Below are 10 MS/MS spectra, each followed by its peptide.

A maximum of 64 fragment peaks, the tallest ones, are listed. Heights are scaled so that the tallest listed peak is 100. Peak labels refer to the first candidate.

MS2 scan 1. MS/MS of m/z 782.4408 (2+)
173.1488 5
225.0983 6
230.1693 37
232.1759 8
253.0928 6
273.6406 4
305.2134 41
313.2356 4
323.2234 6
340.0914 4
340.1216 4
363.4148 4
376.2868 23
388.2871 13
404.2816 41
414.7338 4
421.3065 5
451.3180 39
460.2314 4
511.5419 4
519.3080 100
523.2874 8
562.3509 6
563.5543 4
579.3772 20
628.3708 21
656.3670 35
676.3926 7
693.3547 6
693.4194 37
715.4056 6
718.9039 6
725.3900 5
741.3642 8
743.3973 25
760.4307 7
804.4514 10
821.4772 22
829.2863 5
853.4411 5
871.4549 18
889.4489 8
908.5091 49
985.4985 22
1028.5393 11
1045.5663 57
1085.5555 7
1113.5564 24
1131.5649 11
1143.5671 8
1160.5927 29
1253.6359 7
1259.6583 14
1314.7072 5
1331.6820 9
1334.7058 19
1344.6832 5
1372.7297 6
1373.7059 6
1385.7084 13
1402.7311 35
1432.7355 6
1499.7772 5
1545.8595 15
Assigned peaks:
451.3180: y1
579.3772: y2
693.4194: y3
821.4772: y4
908.5091: y5
1045.5663: y6
523.2874: y6++
1160.5927: y7
404.2816: b1
519.3080: b2
656.3670: b3
743.3973: b4
871.4549: b5
985.4985: b6
1113.5564: b7
562.3509: y2-NH3
676.3926: y3-NH3
804.4514: y4-NH3
1028.5393: y6-NH3
1143.5671: y7-NH3
725.3900: b4-H2O
853.4411: b5-H2O
376.2868: a1
628.3708: a3
715.4056: a4
1085.5555: a7
225.0983: int. HS
253.0928: int. DH
340.1216: int. DHS
305.2134: cleaved tag
Top hit: [TMTpro]-VDHSQNQK[TMTpro] (99%)
Intensity explained: 69%
Bonds covered: 7 of 7

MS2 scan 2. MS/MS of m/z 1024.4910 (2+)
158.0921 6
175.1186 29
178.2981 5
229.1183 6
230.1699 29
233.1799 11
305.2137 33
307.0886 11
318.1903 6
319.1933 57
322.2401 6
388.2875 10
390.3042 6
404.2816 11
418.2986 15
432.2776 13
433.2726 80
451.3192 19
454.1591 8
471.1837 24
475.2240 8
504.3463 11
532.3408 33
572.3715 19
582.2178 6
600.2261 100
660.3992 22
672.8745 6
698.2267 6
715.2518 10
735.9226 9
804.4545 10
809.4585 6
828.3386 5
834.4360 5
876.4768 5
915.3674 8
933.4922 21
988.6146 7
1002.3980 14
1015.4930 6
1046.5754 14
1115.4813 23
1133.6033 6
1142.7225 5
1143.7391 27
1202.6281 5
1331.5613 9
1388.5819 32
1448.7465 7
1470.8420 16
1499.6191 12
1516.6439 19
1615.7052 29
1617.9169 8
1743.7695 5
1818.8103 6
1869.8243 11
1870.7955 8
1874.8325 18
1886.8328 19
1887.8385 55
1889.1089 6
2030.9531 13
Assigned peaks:
175.1186: y1
471.1837: y3
600.2261: y4
715.2518: y5
828.3386: y6
915.3674: y7
1002.3980: y8
1115.4813: y9
1331.5613: y11
1388.5819: y12
1516.6439: y13
1615.7052: y14
433.2726: b1
532.3408: b2
660.3992: b3
804.4545: b5
933.4922: b6
1046.5754: b7
1133.6033: b8
1448.7465: b11
158.0921: y1-NH3
307.0886: y2-NH3
454.1591: y3-NH3
582.2178: y4-H2O
698.2267: y5-NH3
1499.6191: y13-NH3
1202.6281: b9-H2O
504.3463: a2
1015.4930: prec-H2O++
229.1183: int. ID
305.2137: cleaved tag
Top hit: [+304.2071]-QVQGSEISSIDEFC[+45.9877]R (90%)

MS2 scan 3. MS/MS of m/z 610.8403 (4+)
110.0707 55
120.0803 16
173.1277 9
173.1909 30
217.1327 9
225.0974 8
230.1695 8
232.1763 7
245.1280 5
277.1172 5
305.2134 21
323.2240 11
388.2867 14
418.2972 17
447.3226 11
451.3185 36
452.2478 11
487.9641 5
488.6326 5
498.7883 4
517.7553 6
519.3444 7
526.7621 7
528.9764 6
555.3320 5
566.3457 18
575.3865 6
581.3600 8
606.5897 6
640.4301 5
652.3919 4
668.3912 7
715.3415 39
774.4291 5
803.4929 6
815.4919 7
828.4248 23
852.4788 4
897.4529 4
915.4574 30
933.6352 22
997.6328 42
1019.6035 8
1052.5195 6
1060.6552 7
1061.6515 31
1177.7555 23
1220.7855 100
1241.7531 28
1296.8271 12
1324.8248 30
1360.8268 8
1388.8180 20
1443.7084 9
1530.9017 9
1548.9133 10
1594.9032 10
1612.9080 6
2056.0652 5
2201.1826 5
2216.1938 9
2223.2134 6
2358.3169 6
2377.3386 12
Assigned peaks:
451.3185: y1
566.3457: y2
715.3415: y3
828.4248: y4
915.4574: y5
1052.5195: y6
526.7621: y6++
1443.7084: y9
452.2478: b1
997.6328: b3
1241.7531: b5
1388.8180: b6
1612.9080: b8
897.4529: y5-H2O
517.7553: y6-H2O++
933.6352: b3-CH4SO
1177.7555: b5-CH4SO
1324.8248: b6-CH4SO
1548.9133: b8-CH4SO
1594.9032: b8-H2O
1360.8268: a6
217.1327: int. PF-CO
225.0974: int. HS
245.1280: int. PF
110.0707: imm(H)
120.0803: imm(F)
305.2134: cleaved tag
Top hit: [+304.2071]-M[+15.9949]IK[+304.2071]PFFHSLC[+45.9877]DK[+304.2071] (90%)

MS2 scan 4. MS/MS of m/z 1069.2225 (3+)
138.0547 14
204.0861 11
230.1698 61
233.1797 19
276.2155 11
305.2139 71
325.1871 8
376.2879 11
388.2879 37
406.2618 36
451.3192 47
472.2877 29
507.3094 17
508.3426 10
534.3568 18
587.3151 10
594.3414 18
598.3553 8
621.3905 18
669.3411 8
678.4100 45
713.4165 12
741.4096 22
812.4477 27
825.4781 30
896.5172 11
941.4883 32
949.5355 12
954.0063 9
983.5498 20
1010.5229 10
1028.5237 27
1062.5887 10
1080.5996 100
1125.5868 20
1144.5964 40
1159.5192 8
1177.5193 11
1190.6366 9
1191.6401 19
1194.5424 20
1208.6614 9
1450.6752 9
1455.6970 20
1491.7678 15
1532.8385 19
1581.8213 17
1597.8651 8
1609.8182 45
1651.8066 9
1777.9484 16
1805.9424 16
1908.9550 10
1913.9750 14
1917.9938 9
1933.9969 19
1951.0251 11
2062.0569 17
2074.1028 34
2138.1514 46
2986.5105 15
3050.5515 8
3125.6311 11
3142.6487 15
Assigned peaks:
451.3192: y1
598.3553: y2
1144.5964: y8
406.2618: b1
507.3094: b2
594.3414: b3
741.4096: b4
812.4477: b5
941.4883: b6
1028.5237: b7
1177.5193: b8
1609.8182: b9
1805.9424: b11
1933.9969: b12
2062.0569: b13
534.3568: y2-CH4SO
621.3905: y3-CH4SO
678.4100: y4-CH4SO
825.4781: y5-CH4SO
896.5172: y6-CH4SO
983.5498: y7-CH4SO
1080.5996: y8-CH4SO
1208.6614: y9-CH4SO
1532.8385: y12-CH4SO
713.4165: a4
1581.8213: a9
1777.9484: a11
325.1871: int. PVQ
669.3411: int. SC[+45.9877]K[+304.2071]
305.2139: cleaved tag
Top hit: [+304.2071]-TTSFAESC[+45.9877]K[+304.2071]PVQQPSAFGSM[+15.9949]K[+304.2071] (90%)

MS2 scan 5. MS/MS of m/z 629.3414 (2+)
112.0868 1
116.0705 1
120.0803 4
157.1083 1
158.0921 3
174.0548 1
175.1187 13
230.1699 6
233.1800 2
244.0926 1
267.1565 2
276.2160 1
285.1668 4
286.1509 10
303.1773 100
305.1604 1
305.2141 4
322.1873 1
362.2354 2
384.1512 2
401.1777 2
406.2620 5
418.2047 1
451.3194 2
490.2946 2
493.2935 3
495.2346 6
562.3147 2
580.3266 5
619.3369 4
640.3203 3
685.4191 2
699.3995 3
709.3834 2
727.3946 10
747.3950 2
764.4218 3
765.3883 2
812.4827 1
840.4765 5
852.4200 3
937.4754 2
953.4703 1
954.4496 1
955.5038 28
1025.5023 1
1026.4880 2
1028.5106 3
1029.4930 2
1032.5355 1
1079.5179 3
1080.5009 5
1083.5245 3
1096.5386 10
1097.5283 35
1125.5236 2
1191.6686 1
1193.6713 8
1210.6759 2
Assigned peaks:
175.1187: y1
303.1773: y2
418.2047: y3
765.3883: y6
852.4200: y7
406.2620: b1
493.2935: b2
580.3266: b3
727.3946: b4
840.4765: b5
955.5038: b6
157.1083: y1-H2O
158.0921: y1-NH3
285.1668: y2-H2O
286.1509: y2-NH3
401.1777: y3-NH3
562.3147: b3-H2O
709.3834: b4-H2O
699.3995: a4
812.4827: a5
244.0926: int. DQ
112.0868: imm(R-NH3)
120.0803: imm(F)
305.2141: cleaved tag
Top hit: [TMTpro]-TSSFLDQR (99%)
Intensity explained: 63%
Bonds covered: 7 of 7

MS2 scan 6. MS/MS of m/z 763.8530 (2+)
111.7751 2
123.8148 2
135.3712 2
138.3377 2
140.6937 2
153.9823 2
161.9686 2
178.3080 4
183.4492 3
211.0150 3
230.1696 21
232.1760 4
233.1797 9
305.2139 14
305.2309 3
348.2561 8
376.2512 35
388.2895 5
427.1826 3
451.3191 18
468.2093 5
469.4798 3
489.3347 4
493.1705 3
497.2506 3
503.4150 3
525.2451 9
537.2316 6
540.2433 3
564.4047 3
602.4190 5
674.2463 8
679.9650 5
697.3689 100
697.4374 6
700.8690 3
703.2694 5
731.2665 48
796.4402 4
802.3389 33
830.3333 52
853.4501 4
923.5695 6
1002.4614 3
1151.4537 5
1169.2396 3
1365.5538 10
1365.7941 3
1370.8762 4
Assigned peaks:
451.3191: y1
697.3689: y3
796.4402: y4
853.4501: y5
1002.4614: y6
1151.4537: y7
376.2512: b1
525.2451: b2
674.2463: b3
731.2665: b4
830.3333: b5
348.2561: a1
497.2506: a2
703.2694: a4
802.3389: a5
305.2139: cleaved tag
Top hit: [+304.2071]-AC[+45.9877]C[+45.9877]GVPC[+45.9877]K[+304.2071] (90%)

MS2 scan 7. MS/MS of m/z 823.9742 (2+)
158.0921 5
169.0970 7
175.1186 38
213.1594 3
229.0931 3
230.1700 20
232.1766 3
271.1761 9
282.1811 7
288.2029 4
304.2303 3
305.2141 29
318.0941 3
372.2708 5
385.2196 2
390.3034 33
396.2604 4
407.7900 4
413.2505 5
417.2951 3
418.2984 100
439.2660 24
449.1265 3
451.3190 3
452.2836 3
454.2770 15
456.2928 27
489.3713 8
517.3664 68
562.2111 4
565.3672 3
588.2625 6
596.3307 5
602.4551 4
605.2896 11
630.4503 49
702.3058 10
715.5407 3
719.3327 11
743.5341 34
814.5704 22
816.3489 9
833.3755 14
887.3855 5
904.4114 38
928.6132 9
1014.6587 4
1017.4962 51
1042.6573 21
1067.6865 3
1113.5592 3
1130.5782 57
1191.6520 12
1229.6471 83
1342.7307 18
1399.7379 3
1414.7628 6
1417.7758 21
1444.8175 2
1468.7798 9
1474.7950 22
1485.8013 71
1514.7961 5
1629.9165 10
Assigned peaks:
175.1186: y1
288.2029: y2
456.2928: y4
605.2896: y5
719.3327: y6
833.3755: y7
904.4114: y8
1017.4962: y9
1130.5782: y10
1229.6471: y11
418.2984: b1
517.3664: b2
630.4503: b3
743.5341: b4
814.5704: b5
928.6132: b6
1042.6573: b7
1191.6520: b8
158.0921: y1-NH3
271.1761: y2-NH3
439.2660: y4-NH3
588.2625: y5-NH3
702.3058: y6-NH3
816.3489: y7-NH3
887.3855: y8-NH3
1113.5592: y10-NH3
390.3034: a1
489.3713: a2
602.4551: a3
715.5407: a4
1014.6587: a7
169.0970: int. PA
213.1594: int. VI
229.0931: int. NN
282.1811: int. PAL
318.0941: int. C[+45.9877]PA
449.1265: int. ANNC[+45.9877]
305.2141: cleaved tag
Top hit: [+304.2071]-LVILANNC[+45.9877]PALR (90%)

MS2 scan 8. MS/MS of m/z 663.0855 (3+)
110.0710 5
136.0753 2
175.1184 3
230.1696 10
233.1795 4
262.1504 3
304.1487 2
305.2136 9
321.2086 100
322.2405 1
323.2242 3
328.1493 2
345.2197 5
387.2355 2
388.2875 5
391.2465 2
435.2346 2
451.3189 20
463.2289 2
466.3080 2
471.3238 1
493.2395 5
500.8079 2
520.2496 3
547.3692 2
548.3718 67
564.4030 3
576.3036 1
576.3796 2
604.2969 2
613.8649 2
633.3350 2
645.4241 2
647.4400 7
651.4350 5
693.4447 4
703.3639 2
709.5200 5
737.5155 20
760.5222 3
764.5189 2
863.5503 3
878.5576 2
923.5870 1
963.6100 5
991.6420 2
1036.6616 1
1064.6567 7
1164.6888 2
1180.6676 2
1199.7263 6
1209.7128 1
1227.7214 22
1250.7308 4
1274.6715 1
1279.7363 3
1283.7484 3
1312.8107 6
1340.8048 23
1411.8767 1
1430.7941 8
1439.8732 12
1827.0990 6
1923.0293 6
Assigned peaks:
451.3189: y1
548.3718: y2
647.4400: y3
760.5222: y4
923.5870: y5
1250.7308: y8
737.5155: b1
963.6100: b3
1064.6567: b4
1227.7214: b5
1340.8048: b6
1439.8732: b7
1209.7128: b5-H2O
709.5200: a1
1036.6616: a4
1199.7263: a5
1312.8107: a6
1411.8767: a7
328.1493: int. PET
604.2969: int. PETYL
703.3639: int. PETYLV
136.0753: imm(Y)
305.2136: cleaved tag
Top hit: [TMTpro]-K[TMTpro]PETYLVPK[TMTpro] (99%)
Intensity explained: 50%
Bonds covered: 7 of 8

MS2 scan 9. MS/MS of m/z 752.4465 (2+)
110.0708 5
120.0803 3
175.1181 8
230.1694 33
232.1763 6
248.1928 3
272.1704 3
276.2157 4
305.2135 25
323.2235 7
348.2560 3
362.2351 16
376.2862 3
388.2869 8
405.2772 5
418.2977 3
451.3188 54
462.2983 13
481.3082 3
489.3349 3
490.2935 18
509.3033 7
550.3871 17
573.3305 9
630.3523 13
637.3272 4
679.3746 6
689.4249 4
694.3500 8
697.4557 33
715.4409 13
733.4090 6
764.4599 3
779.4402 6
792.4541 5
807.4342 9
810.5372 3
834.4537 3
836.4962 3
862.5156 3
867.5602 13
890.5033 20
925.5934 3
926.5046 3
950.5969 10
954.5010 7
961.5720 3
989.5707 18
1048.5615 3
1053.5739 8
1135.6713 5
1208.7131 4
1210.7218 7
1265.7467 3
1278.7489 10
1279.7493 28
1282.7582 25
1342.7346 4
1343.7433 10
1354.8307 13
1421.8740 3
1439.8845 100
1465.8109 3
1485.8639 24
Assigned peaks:
451.3188: y1
550.3871: y2
697.4557: y3
810.5372: y4
867.5602: y5
362.2351: b1
490.2935: b2
637.3272: b3
694.3500: b4
807.4342: b5
954.5010: b6
1053.5739: b7
950.5969: y6-CH4SO
573.3305: b3-CH4SO
630.3523: b4-CH4SO
890.5033: b6-CH4SO
989.5707: b7-CH4SO
462.2983: a2
779.4402: a5
926.5046: a6
120.0803: imm(F)
305.2135: cleaved tag
Top hit: [TMTpro]-GQM[Oxidation]GIFVK[TMTpro] (99%)
Intensity explained: 44%
Bonds covered: 7 of 7

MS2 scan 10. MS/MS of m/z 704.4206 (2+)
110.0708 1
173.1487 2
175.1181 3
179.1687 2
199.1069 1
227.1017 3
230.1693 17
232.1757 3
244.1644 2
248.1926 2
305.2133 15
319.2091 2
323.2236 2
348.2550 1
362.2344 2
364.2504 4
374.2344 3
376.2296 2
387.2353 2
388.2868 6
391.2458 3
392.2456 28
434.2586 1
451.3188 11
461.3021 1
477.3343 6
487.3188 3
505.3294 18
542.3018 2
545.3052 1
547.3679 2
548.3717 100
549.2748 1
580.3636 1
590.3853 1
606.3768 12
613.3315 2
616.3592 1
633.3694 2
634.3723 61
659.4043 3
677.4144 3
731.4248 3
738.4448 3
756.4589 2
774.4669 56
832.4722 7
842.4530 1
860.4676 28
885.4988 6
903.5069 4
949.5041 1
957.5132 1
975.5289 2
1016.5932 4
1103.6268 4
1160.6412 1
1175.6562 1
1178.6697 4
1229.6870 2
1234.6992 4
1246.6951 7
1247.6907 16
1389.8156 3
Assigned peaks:
451.3188: y1
548.3717: y2
677.4144: y3
774.4669: y4
903.5069: y5
1016.5932: y6
392.2456: b1
505.3294: b2
634.3723: b3
731.4248: b4
860.4676: b5
957.5132: b6
659.4043: y3-H2O
756.4589: y4-H2O
885.4988: y5-H2O
487.3188: b2-H2O
616.3592: b3-H2O
842.4530: b5-H2O
364.2504: a1
477.3343: a2
606.3768: a3
832.4722: a5
199.1069: int. EP-CO
227.1017: int. EP
305.2133: cleaved tag
Top hit: [TMTpro]-SLEPEPK[TMTpro] (99%)
Intensity explained: 76%
Bonds covered: 6 of 6

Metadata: Species: Mus musculus. Digestion was done with trypsin. Measured on Orbitrap Fusion Lumos.